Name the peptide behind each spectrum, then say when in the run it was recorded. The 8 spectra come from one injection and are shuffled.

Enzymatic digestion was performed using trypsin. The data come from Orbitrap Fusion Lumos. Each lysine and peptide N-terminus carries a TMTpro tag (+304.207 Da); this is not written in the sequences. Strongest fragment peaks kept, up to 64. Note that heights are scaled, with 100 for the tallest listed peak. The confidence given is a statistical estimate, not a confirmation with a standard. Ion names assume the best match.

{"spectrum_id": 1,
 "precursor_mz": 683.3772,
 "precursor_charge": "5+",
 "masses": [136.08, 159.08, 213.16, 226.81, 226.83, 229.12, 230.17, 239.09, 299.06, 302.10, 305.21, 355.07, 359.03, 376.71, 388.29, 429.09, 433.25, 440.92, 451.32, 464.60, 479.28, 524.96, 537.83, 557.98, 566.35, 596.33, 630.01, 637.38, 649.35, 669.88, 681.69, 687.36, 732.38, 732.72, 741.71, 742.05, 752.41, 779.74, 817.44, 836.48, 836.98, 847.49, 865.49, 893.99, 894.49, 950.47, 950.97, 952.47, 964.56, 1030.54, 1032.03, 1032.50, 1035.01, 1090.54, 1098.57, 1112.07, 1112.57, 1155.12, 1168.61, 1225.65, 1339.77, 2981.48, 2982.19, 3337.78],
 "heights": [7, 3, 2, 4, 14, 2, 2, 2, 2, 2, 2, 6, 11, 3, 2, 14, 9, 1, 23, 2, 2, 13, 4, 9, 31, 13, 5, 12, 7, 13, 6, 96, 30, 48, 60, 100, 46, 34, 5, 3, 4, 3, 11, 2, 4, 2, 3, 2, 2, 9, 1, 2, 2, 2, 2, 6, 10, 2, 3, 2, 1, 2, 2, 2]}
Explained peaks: y1 = 451.32, y2 = 566.35, y3 = 637.38, y4 = 752.41, y4++ = 376.71, y5 = 865.49, y5++ = 433.25, y6 = 964.56, b4++ = 537.83, b6++ = 669.88, b7+++ = 479.28, b8+++ = 524.96, b9++ = 836.48, b9+++ = 557.98, b10++ = 893.99, b10+++ = 596.33, b11+++ = 630.01, b13++ = 1030.54, b13+++ = 687.36, b14++ = 1112.07, b14+++ = 741.71, b15++ = 1168.61, y5-H2O = 847.49, int TG = 159.08, int IV = 213.16, int LN[+0.9840] = 229.12, int N[+0.9840]AD = 302.10, Imm-Y = 136.08, tag ion = 305.21, b14+++ M+1 = 742.05, b9++ M+1 = 836.98, b10++ M+1 = 894.49, b14++ M+1 = 1112.57
Rank 1: HKAEYTPHVDTGDYIIVLN[+0.9840]ADK (99%)
tR = 69.2 min

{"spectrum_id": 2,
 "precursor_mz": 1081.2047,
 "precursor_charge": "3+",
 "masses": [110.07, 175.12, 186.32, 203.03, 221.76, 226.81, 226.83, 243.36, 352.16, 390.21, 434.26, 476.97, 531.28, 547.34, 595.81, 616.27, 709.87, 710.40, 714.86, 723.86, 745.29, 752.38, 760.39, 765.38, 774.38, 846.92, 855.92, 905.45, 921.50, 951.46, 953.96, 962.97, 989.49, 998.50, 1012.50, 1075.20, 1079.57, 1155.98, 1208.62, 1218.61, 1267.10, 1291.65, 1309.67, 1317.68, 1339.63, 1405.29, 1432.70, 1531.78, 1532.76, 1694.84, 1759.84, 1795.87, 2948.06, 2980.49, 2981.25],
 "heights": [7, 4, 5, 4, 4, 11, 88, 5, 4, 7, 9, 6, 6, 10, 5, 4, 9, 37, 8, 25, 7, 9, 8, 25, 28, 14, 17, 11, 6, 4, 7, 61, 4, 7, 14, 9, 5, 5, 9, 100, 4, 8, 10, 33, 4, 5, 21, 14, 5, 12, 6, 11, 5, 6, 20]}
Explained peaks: y1 = 175.12, y4 = 390.21, y9 = 951.46, y12 = 1218.61, y13 = 1317.68, y14 = 1432.70, y15 = 1531.78, y16 = 1694.84, y17 = 1795.87, b1 = 434.26, b2 = 547.34, b3 = 710.40, b5 = 921.50, b7 = 1079.57, b8 = 1208.62, b9 = 1309.67, b10++ = 723.86, b11++ = 774.38, b12++ = 855.92, b13++ = 905.45, b14++ = 962.97, b15++ = 1012.50, y25-NH3++ = 1339.63, b9-H2O = 1291.65, b10-H2O++ = 714.86, b11-H2O++ = 765.38, b12-H2O++ = 846.92, b14-H2O++ = 953.96, precursor-H2O+++ = 1075.20, Imm-H = 110.07
Rank 1: EIYPNGTETHTYVDVPGLSTMLEGASR (99%)
tR = 83.7 min

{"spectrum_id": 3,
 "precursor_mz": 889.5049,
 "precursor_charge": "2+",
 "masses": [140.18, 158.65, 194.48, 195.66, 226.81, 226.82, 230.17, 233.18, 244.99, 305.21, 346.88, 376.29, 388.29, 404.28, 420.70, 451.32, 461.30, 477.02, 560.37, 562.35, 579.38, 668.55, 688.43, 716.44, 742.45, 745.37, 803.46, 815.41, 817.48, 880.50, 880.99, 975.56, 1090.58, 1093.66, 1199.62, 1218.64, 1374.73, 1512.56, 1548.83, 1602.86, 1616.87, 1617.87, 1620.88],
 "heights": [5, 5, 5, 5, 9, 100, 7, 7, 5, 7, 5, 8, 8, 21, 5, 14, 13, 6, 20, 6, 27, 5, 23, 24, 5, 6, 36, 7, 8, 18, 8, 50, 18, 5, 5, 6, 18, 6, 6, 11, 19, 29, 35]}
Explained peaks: y1 = 451.32, y2 = 579.38, y3 = 716.44, y4 = 817.48, y6 = 975.56, y7 = 1090.58, y8 = 1218.64, y10 = 1374.73, b1 = 404.28, b2 = 461.30, b3 = 560.37, b4 = 688.43, b5 = 803.46, b9 = 1199.62, y2-NH3 = 562.35, a1 = 376.29, precursor-H2O++ = 880.50, precursor-NH3++ = 880.99, tag ion = 305.21
Rank 1: VGVQN[+0.9840]GTTHQK (99%)
tR = 37.5 min

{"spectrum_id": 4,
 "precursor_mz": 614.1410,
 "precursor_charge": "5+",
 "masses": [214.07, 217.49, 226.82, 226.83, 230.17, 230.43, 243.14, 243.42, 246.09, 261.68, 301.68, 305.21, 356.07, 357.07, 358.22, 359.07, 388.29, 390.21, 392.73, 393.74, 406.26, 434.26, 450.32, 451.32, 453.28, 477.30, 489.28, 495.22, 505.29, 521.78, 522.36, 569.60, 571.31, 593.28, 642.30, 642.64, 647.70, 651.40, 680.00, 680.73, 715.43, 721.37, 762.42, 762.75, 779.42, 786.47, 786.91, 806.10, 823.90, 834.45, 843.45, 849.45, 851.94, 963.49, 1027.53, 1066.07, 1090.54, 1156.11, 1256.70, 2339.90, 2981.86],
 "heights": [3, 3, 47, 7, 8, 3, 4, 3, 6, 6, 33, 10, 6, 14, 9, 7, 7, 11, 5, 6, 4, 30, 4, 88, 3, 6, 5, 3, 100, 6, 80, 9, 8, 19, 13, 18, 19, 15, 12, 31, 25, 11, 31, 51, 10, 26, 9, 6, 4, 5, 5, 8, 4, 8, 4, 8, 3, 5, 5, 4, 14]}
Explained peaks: y1 = 451.32, y2 = 522.36, y2++ = 261.68, y3 = 651.40, y6 = 1027.53, b1 = 434.26, b2 = 505.29, b4 = 715.43, b5 = 786.47, b9 = 1256.70, b12+++ = 647.70, b13+++ = 680.73, b15+++ = 762.42, b16+++ = 806.10, a1 = 406.26, a2 = 477.30, int IE = 243.14, int MN = 246.09, int ELDH = 495.22, tag ion = 305.21, b15+++ M+1 = 762.75
Rank 1: EAPLAIELDHDKVMNMQ[+0.9840]AK (98%)
tR = 75.1 min

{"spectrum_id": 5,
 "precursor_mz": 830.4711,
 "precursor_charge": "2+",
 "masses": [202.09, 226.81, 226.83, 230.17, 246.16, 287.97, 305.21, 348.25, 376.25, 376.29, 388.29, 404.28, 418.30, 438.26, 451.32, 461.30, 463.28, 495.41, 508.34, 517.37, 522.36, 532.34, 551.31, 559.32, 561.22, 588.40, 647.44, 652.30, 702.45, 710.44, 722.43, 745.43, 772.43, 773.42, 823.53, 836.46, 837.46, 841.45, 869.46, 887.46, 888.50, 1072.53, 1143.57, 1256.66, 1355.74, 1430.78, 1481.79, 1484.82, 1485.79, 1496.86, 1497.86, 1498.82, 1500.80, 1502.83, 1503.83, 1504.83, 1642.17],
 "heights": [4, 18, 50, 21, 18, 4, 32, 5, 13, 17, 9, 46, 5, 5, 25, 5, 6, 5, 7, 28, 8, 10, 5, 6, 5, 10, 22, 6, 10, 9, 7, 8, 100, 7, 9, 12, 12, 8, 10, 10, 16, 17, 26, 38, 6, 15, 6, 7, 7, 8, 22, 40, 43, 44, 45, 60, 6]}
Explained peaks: y2 = 246.16, y5 = 559.32, y7 = 772.43, y8 = 887.46, y11 = 1072.53, y12 = 1143.57, y13 = 1256.66, b1 = 404.28, b2 = 517.37, b3 = 588.40, b5 = 702.45, b7 = 888.50, a1 = 376.29, tag ion = 305.21
Rank 1: VIAGGAN[+0.9840]NVLAEAR (99%)
tR = 61.9 min

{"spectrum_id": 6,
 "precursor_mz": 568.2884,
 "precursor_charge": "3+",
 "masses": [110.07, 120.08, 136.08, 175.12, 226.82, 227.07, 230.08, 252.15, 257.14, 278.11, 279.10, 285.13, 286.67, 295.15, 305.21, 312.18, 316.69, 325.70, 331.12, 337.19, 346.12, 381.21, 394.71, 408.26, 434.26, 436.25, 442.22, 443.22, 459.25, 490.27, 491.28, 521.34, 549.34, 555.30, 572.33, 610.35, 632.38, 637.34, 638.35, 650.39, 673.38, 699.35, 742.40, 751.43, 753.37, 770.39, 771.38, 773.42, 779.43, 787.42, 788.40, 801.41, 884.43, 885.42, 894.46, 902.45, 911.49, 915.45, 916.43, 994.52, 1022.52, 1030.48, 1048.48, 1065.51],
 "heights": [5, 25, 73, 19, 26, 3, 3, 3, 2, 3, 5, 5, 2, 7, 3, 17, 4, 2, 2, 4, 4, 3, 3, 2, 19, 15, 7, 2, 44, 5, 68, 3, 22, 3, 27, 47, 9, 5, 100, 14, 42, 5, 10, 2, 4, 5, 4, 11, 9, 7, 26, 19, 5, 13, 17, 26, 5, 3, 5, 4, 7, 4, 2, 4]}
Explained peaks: y1 = 175.12, y2 = 312.18, y3 = 459.25, y4 = 572.33, y4++ = 286.67, y5 = 673.38, y5++ = 337.19, y6 = 788.40, y6++ = 394.71, y7 = 902.45, y8 = 1065.51, b1 = 434.26, b2 = 491.28, b3 = 638.35, b4 = 801.41, b5 = 915.45, b6 = 1030.48, y2-NH3 = 295.15, y3-NH3 = 442.22, y4-NH3 = 555.30, y6-H2O = 770.39, y6-NH3 = 771.38, y7-H2O = 884.43, y7-NH3 = 885.42, y7-NH3++ = 443.22, y8-NH3 = 1048.48, a3 = 610.35, a4 = 773.42, int NN[+0.9840] = 230.08, int FH-CO = 257.14, int YN = 278.11, int FH = 285.13, int NN[+0.9840]T = 331.12, Imm-H = 110.07, Imm-F = 120.08, Imm-Y = 136.08, tag ion = 305.21
Rank 1: EGFYNN[+0.9840]TIFHR (99%)
tR = 62.7 min

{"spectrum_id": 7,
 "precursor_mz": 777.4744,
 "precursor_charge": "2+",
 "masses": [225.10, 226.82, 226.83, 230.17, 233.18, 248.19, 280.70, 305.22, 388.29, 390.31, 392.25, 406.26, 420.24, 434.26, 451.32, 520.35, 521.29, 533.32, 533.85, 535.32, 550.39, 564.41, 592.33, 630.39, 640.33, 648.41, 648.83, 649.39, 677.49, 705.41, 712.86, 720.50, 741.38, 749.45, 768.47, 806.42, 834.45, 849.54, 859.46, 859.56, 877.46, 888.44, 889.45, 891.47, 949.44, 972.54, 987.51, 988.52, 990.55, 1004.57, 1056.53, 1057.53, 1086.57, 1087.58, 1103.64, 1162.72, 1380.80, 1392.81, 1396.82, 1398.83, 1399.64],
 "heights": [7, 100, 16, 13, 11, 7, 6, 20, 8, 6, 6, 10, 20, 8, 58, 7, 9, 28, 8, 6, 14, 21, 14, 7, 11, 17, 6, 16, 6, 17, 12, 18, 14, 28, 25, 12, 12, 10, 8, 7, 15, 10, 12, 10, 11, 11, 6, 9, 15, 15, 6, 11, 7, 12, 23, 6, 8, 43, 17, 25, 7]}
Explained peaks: y1 = 451.32, y2 = 550.39, y4 = 720.50, y5 = 849.54, y8 = 1162.72, b1 = 392.25, b2 = 521.29, b3 = 592.33, b4 = 705.41, b5 = 834.45, b6 = 891.47, b7 = 1004.57, b8 = 1103.64, precursor-H2O++ = 768.47, tag ion = 305.22
Rank 1: SQ[+0.9840]AIEGLVK (99%)
tR = 67.1 min

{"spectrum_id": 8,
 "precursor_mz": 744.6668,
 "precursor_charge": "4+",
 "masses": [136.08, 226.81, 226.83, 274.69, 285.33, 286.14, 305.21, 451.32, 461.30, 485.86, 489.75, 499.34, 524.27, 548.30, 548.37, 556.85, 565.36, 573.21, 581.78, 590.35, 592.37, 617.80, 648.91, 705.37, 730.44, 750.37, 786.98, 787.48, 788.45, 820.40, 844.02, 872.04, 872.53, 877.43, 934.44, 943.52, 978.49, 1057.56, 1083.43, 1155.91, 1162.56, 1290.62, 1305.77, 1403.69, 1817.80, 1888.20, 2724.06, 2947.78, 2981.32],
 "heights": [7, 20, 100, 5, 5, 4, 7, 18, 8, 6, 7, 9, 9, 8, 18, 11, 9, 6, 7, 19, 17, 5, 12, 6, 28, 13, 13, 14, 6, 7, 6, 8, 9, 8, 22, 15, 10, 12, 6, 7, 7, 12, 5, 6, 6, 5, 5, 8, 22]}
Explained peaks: y1 = 451.32, y2 = 565.36, y3++ = 499.34, y4++ = 556.85, y5++ = 592.37, y6++ = 648.91, y7++ = 730.44, y8++ = 786.98, y10++ = 872.04, b2 = 461.30, b3 = 590.35, b4 = 705.37, b5 = 820.40, b6 = 877.43, b7 = 934.44, b9 = 1162.56, b11 = 1290.62, b12 = 1403.69, int GLD = 286.14, Imm-Y = 136.08, tag ion = 305.21, y8++ M+1 = 787.48, y10++ M+1 = 872.53
Rank 1: GVEN[+0.9840]DGGLDAGLIYLADKNK (99%)
tR = 83.3 min